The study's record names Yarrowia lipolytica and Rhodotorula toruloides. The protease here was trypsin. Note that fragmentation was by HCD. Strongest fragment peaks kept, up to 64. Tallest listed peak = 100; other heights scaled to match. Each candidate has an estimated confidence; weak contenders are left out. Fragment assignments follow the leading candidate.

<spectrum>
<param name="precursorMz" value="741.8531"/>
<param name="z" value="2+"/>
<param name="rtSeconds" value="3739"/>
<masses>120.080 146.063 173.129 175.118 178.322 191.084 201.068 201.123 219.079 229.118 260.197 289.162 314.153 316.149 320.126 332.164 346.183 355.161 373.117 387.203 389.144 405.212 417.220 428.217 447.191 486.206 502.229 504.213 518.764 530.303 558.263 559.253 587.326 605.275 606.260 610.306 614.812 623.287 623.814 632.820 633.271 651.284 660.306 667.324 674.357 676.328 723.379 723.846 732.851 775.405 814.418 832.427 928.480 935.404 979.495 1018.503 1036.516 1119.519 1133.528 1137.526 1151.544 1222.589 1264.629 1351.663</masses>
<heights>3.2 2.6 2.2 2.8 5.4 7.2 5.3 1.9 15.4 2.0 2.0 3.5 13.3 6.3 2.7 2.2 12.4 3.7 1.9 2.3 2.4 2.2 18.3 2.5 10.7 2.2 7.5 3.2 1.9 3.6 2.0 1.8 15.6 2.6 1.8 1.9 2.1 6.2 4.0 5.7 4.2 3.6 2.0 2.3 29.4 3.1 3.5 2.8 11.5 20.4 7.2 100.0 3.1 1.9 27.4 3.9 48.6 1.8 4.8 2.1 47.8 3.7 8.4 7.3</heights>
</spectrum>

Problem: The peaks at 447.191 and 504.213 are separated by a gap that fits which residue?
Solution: That is a gap of 57.022, so it matches glycine (G) (residue mass 57.021).

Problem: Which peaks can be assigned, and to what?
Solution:
175.118  y1 +R
289.162  y3 +GG
346.183  y4 +G
417.220  y5 +A
530.303  y6 +I
587.326  y7 +G
674.357  y8 +S
775.405  y9 +T
832.427  y10 +G
979.495  y11 +F
1036.516  y12 +G
518.764  y12(2+)
1151.544  y13 +D
1264.629  y14 +L
632.820  y14(2+)
1351.663  y15 +S
676.328  y15(2+)
219.079  b2 +MS
332.164  b3 +L
447.191  b4 +D
504.213  b5 +G
651.284  b6 +F
1137.526  b12
814.418  y10-18
1018.503  y12-18
1133.528  y13-18
623.814  y14-18(2+)
667.324  y15-18(2+)
201.068  b2-18
314.153  b3-18
486.206  b5-18
633.271  b6-18
1119.519  b12-18
191.084  a2
623.287  a6
732.851  precursor-18(2+)
173.129  SL-28 internal
201.123  SL internal
229.118  LD internal
316.149  SLD internal
320.126  DGF internal
120.080  immonium F

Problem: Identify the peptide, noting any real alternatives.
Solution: MSLDGFGTSGIAGGGR
Estimated probability: 0.99
Alternatives: n/a

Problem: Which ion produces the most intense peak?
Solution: The ion y10 gives the peak at m/z 832.427; it corresponds to the last 10 residues (GTSGIAGGGR), charge 1+.

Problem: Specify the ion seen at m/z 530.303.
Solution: m/z 530.303 is labelled y6, which refers to the last 6 residues (IAGGGR), charge 1+.